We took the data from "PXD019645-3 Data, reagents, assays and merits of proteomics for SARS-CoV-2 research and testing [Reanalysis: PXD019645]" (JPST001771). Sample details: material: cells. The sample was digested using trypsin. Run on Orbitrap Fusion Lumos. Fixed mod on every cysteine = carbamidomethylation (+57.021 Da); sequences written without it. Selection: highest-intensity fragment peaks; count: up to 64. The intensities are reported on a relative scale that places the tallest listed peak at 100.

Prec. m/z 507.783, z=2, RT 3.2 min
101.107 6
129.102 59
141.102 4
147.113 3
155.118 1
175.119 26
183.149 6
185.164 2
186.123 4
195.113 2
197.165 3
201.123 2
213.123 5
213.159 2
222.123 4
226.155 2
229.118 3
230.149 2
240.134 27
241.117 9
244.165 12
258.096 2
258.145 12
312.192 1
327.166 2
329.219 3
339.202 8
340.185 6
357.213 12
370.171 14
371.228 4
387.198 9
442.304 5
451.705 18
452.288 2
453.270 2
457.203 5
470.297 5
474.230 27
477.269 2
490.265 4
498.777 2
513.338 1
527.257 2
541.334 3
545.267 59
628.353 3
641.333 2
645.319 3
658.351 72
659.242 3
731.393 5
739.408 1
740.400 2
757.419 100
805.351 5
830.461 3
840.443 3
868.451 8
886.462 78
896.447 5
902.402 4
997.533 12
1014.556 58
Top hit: KEVLASPDR, 99%
Monoisotopic mass: 1013.5506 Da; Share of listed intensity explained: 76%; Neutral mass: 1013.551 Da; Order taken from the database: P7-D8
Ions assigned:
y7: 757.42
y8: 886.46
y6: 658.35
y5: 545.27
prec: 1014.56
b2-H2O: 240.13
y4: 474.23
y1: 175.12
y3-NH3: 370.17
b2: 258.15
b3: 357.21
y3: 387.20
b2-NH3: 241.12
b3-H2O: 339.20
y8-H2O: 868.45
b3-NH3: 340.19
a1: 101.11
y4-NH3: 457.20
a4: 442.30
b4: 470.30
int VLAS: 371.23
b5: 541.33
a3: 329.22
b8: 840.44
int EV: 229.12
int EV-CO: 201.12
int VL-CO: 185.16
prec-H2O++: 498.78
y5-H2O: 527.26
b4-NH3: 453.27
int VL: 213.16
b4-H2O: 452.29
a2: 230.15
a5: 513.34
y7-H2O: 739.41